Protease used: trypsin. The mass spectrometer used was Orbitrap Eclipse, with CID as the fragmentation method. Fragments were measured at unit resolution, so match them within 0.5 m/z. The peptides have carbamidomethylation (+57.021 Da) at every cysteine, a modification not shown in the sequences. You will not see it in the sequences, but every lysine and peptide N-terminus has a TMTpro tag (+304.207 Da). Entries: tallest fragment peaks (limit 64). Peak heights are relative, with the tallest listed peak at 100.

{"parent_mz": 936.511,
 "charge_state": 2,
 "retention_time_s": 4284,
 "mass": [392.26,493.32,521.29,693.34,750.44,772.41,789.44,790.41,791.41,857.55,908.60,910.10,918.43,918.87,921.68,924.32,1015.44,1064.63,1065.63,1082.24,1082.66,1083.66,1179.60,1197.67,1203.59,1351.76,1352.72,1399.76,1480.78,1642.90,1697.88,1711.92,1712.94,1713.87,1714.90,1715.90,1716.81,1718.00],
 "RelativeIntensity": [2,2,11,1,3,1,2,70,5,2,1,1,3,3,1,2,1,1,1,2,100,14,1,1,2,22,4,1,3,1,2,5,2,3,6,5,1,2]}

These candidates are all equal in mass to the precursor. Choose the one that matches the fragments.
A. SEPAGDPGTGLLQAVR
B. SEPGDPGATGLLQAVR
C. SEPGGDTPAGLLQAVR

It is B, SEPGDPGATGLLQAVR. Looking at matched b and y ions, we get 8 for A, 12 for B and 8 for C.

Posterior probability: 99%
Fragment ions: 392.26 is b1, 521.29 is b2, 772.41 is b5-H2O, 790.41 is b5, 791.41 is b5 isotope, 1064.63 is y11-H2O, 1082.66 is y11, 1083.66 is y11 isotope, 1351.76 is y14, 1352.72 is y14 isotope, 1399.76 is b12, 1480.78 is y15, 1697.88 is b15